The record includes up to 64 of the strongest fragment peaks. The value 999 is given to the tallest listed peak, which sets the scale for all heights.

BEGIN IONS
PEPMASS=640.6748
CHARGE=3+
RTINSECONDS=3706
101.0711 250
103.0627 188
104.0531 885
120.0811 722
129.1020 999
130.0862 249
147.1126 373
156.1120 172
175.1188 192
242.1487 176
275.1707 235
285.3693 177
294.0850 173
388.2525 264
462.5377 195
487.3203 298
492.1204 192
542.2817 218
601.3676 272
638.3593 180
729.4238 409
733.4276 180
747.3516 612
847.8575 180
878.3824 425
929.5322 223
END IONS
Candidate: MKGELGMMLSLQNVIQK, probability 0.99
Explained intensity: 67%; Cleavages seen: 9 of 16; Observed mass: 1919.003 Da
Assignments: Q immonium at 101.07 | M immonium at 104.05 | y1-H2O at 129.10 | y1-NH3 at 130.09 | y1 at 147.11 | int. LQ at 242.15 | y2 at 275.17 | y3 at 388.25 | y4 at 487.32 | y5 at 601.37 | y6 at 729.42 | b7 at 747.35 | b8 at 878.38 | y8 at 929.53

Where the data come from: Organism(s): Homo sapiens. Sample details: run type: fraction series; material: kidney cortex biopsy, pooled; fraction: gel slice 16. Protein digestion was performed with trypsin. MS/MS acquired on Q Exactive HF.